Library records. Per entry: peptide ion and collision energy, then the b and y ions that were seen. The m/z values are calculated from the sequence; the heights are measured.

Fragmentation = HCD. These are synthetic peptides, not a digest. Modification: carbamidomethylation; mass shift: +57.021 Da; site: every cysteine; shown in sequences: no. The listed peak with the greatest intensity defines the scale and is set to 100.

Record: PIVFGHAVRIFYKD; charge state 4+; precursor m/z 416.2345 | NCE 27
134.0448;26% y1
211.1441;29% b2
262.1397;16% y2
310.2125;9% b3
326.1843;23% b6++
364.2222;3% b10+++
383.5452;21% y9+++
402.5524;8% y10+++
413.2450;11% b11+++
425.2031;8% y3
451.5752;24% y11+++
470.7662;9% y7++
484.5980;76% y12+++
506.2847;32% y8++
514.3024;10% b5
522.2927;21% y13+++
572.2715;6% y4
574.8142;25% y9++
603.3250;71% y10++
619.3638;24% b11++
676.8591;100% y11++
726.3933;22% y12++
1011.5622;11% y8

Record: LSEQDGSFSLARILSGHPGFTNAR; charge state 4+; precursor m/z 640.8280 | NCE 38
175.1190;9% y1
201.1234;19% b2
246.1561;2% y2
304.6612;1% y5++
330.1660;2% b3
360.1990;4% y3
381.6983;75% y7++
450.2278;3% y8++
458.2245;1% b4
461.2467;10% y4
475.9285;1% y13+++
478.7385;1% y9++
499.6075;1% y14+++
522.2545;3% y10++
537.3022;1% y15+++
566.3129;6% y16+++
573.2515;1% b5
578.7965;1% y11++
608.3151;13% y5
615.3357;6% y17+++
635.3386;1% y12++
644.3464;3% y18+++
663.3535;12% y19+++
665.3365;36% y6
701.6959;9% y20+++
744.3820;5% y21+++
748.9077;7% y14++
762.3893;100% y7
787.3962;1% y22+++
805.4497;5% y15++
816.4069;2% y23+++
848.9657;13% y16++
899.4482;1% y8
922.4999;10% y17++
956.4697;2% y9
966.0159;4% y18++
994.5267;16% y19++
1043.5017;7% y10
1052.0402;13% y20++
1116.0695;3% y21++
1156.5858;2% y11
1269.6698;1% y12

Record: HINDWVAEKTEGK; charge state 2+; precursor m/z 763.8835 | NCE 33
147.1128;7% y1
204.1343;32% y2
251.1503;100% b2
333.1768;17% y3
365.1932;8% b3
418.7061;1% b7++
434.2245;31% y4
480.2201;34% b4
562.3195;28% y5
597.7988;5% b10++
638.8120;3% y11++
662.3200;7% b11++
666.2994;18% b5
690.8307;3% b12++
691.3621;17% y6
695.3541;8% y12++
762.3992;36% y7
765.3679;23% b6
836.4050;13% b7
861.4677;18% y8
965.4476;17% b8
1047.5470;21% y9
1093.5425;6% b9
1162.5739;10% y10
1194.5902;2% b10
1276.6168;66% y11
1323.6328;3% b11
1380.6543;1% b12
1389.7009;13% y12

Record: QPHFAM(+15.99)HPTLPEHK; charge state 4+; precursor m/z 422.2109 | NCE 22
142.5895;2% y2++
147.1128;11% y1
255.6372;31% y4++
274.4887;7% y7+++
284.1717;31% y2
355.1641;3% b9+++
363.1775;3% b3
411.2294;100% y7++
433.1923;3% b7++
441.8887;16% y11+++
479.7589;3% y8++
487.5750;23% y12+++
510.2671;83% y4
513.9102;26% b13+++
519.9259;21% y13+++
532.2426;4% b9++
553.2766;8% y9++
588.7845;15% b10++
588.7952;15% y10++
623.3511;15% y5
662.3293;3% y11++
724.3988;4% y6
821.4516;10% y7

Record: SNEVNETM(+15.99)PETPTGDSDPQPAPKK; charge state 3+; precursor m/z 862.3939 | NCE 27
202.0822;47% b2
331.1248;86% b3
372.2605;25% y3
383.2345;33% y7++
430.1932;24% b4
540.3504;19% y5
669.3384;38% y13++
765.4617;69% y7
832.9099;100% y16++
906.4276;29% y17++
956.9515;25% y18++
1078.4943;70% y20++
1128.0284;20% y21++
1192.5498;16% y22++
1664.8126;17% y16

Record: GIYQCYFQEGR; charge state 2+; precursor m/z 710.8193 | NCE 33
171.1128;18% b2
175.1190;25% y1
232.1404;26% y2
334.1761;10% b3
361.1830;19% y3
400.1903;4% y6++
489.2416;26% y4
544.2349;5% y8++
622.2654;3% b5
636.3100;44% y5
799.3734;59% y6
959.4040;100% y7
1087.4625;36% y8
1250.5259;22% y9